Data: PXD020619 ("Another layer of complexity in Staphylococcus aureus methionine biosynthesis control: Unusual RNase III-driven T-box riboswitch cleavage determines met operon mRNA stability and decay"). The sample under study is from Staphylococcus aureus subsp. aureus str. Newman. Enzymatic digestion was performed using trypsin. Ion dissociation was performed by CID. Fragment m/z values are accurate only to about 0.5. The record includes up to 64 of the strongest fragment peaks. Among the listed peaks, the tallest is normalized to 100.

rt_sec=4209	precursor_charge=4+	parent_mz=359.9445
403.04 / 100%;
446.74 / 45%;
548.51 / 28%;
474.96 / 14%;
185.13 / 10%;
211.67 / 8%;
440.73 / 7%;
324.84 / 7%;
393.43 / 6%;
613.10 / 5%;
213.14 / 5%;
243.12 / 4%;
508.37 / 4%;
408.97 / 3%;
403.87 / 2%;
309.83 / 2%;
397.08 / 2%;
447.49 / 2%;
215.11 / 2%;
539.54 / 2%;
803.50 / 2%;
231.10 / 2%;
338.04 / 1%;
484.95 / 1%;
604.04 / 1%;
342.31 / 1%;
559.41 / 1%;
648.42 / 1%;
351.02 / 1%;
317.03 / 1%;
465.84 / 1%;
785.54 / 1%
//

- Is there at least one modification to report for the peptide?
  None to report.

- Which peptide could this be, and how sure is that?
  1. VLEFYHPEFKK [99%]

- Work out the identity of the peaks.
  m/z 403.04: y9-H2O+++
m/z 446.74: y10+++
m/z 548.51: y8++
m/z 474.96: y7++
m/z 185.13: a2
m/z 211.67: y3++
m/z 324.84: y5++
m/z 393.43: y6++
m/z 613.10: y9++
m/z 213.14: b2
m/z 508.37: b8++
m/z 408.97: y9+++
m/z 648.42: y5

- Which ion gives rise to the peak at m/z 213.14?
  The signal at m/z 213.14 is annotated b2: the first 2 residues (VL), charge 1+.

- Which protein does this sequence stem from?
  UPF0473 protein NWMN_1516 (NWMN_1516, A6QHF6), residues 34 to 44.

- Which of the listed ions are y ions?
  y3, y5, y6, y7, y8, y9 and y10.

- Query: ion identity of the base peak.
  Assignment for m/z 403.04: y9-H2O+++, i.e. the last 9 residues (EFYHPEFKK), charge 3+ after loss of water.